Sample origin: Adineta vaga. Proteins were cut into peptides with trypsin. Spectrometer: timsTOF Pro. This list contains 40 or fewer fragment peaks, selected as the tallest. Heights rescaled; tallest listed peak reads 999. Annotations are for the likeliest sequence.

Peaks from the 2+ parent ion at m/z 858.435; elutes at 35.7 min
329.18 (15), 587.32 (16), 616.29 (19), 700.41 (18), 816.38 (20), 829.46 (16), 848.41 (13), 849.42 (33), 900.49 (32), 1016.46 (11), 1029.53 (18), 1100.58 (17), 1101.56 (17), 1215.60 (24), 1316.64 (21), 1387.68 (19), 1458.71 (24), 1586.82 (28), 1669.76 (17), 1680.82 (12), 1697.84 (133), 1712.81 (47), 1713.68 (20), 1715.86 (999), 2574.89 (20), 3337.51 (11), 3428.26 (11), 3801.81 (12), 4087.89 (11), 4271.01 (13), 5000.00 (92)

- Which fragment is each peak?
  [(329.18, "b3"), (587.32, "y5"), (616.29, "b6"), (700.41, "y6"), (816.38, "b8"), (829.46, "y7"), (849.42, "parent-H2O 2+"), (900.49, "y8"), (1016.46, "b10"), (1029.53, "y9"), (1100.58, "y10"), (1215.60, "y11"), (1316.64, "y12"), (1387.68, "y13"), (1458.71, "y14"), (1586.82, "y15"), (1715.86, "parent")]

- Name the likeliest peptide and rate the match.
  EKAATDAEAELNGLQR (0.99)

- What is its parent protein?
  Tropomyosin (EDS130_LOCUS1051, A0A813N2Z0, Adineta ricciae), residues 85 to 100.